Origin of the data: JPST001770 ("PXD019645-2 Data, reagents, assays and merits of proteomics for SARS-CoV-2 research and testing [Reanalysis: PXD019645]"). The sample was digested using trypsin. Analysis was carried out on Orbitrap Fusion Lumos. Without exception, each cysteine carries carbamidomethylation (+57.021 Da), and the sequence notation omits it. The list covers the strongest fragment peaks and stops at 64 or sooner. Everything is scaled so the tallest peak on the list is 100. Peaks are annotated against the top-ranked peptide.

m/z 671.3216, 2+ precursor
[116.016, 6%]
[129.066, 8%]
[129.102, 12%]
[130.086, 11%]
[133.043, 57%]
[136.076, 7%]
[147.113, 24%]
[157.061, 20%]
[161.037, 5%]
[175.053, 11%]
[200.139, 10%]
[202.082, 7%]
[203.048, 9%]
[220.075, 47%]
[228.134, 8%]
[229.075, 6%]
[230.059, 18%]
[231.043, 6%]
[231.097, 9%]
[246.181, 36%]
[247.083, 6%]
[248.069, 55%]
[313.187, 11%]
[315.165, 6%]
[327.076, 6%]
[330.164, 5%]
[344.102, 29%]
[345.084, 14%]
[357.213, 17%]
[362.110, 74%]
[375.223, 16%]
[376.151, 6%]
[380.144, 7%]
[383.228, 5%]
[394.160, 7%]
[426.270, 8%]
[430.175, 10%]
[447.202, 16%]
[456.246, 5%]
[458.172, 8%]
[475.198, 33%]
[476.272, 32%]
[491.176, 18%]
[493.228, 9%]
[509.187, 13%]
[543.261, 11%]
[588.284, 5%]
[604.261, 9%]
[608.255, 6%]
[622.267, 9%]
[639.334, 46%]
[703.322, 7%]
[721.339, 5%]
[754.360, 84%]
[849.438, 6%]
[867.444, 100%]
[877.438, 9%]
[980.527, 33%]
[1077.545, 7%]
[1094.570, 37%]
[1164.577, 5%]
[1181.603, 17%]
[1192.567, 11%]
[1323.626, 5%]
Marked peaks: 147.113 [y1], 246.181 [y2], 375.223 [y3], 476.272 [y4], 639.334 [y5], 754.360 [y6], 867.444 [y7], 980.527 [y8], 1094.570 [y9], 1181.603 [y10], 248.069 [b2], 362.110 [b3], 475.198 [b4], 588.284 [b5], 129.102 [y1-H2O], 130.086 [y1-NH3], 357.213 [y3-H2O], 849.438 [y7-H2O], 1077.545 [y9-NH3], 1164.577 [y10-NH3], 230.059 [b2-H2O], 344.102 [b3-H2O], 345.084 [b3-NH3], 458.172 [b4-NH3], 133.043 [a1], 220.075 [a2], 447.202 [a4], 200.139 [int(NL-CO)], 202.082 [int(SN)], 228.134 [int(NL)], 231.097 [int(TE)], 315.165 [int(SNL)], 330.164 [int(TEV)], 376.151 [int(YTE-H2O)], 380.144 [int(DYT)], 394.160 [int(YTE)], 456.246 [int(NLLD)], 493.228 [int(LDYT)], 509.187 [int(DYTE)], 136.076 [immonium Y]
Putative peptide: CSNLLDYTEVK 0.99
Monoisotopic mass: 1340.6282 Da | Cleavages seen: 10 of 10 | Measured neutral mass: 1340.629 Da | Residues the ladder does not order: none